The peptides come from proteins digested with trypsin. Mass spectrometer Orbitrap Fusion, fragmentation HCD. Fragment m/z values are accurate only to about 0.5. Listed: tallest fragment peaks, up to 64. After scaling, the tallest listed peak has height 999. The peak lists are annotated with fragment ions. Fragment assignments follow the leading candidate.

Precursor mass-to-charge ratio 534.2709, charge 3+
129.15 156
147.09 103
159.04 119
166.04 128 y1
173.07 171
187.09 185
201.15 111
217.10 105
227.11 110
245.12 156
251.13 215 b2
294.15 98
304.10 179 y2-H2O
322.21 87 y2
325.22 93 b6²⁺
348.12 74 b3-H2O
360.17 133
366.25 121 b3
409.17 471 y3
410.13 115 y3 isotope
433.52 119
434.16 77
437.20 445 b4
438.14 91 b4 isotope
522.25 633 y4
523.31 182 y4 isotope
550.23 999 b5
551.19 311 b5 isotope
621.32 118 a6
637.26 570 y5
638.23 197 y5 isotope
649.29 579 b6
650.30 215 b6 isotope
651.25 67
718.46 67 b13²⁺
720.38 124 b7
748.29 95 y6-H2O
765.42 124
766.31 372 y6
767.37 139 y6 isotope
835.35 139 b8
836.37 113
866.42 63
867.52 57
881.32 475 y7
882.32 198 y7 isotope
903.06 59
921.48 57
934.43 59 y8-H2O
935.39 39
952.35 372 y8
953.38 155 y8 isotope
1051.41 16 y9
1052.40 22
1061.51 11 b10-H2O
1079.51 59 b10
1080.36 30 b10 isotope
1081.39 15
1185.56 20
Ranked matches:
1. HLDALVADEDLSRF: 99%
Molecular formula: C70H109N19O24 | Monoisotopic mass: 1599.7893 Da | Precursor mass error: +1.0 ppm | Share of listed intensity explained: 78% | Bonds covered: 12 of 13 | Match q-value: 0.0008 | Precursor neutral mass: 1599.791 Da